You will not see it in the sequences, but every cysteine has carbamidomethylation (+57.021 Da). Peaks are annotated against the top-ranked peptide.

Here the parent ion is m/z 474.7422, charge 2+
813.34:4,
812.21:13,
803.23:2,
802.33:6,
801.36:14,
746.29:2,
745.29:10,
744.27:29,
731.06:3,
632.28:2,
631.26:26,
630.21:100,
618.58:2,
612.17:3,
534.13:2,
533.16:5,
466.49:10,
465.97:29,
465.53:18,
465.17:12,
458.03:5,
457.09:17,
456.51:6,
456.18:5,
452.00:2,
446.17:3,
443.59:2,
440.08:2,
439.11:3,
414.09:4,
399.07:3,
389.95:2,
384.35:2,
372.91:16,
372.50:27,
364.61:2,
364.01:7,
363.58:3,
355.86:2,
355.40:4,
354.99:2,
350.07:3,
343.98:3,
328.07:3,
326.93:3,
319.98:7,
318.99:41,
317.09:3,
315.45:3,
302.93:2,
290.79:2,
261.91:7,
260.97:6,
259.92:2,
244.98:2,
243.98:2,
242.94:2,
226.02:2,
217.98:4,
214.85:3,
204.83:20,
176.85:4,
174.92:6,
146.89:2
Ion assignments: 217.98 = y2 +AK, 317.09 = y3 +V, 446.17 = y4 +E, 533.16 = y5 +S, 630.21 = y6 +P, 744.27 = y7 +N, 372.50 = y7²⁺, 801.36 = y8 +G, 204.83 = b2 +FG, 318.99 = b3 +N, 612.17 = y6-H2O, 399.07 = b4-NH3, 465.53 = precursor-H2O²⁺, 534.13 = y5 isotope, 631.26 = y6 isotope, 745.29 = y7 isotope
Best hit: FGNPSEVAK [secure, 99%]
Molecular formula: C42H65N11O14; Error: -1.5 ppm; Matched intensity: 57%; Order not fixed by the main ion series: A8-K9

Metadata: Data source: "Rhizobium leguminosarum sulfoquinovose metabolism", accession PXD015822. Source organism: Rhizobium cf. leguminosarum. Sample conditions: material: whole cell lysate; treatment: sulfoquinovose. Cleavage enzyme: trypsin. Acquisition: CID on LTQ Orbitrap Elite. MS2 resolution: low (0.5 m/z tolerance).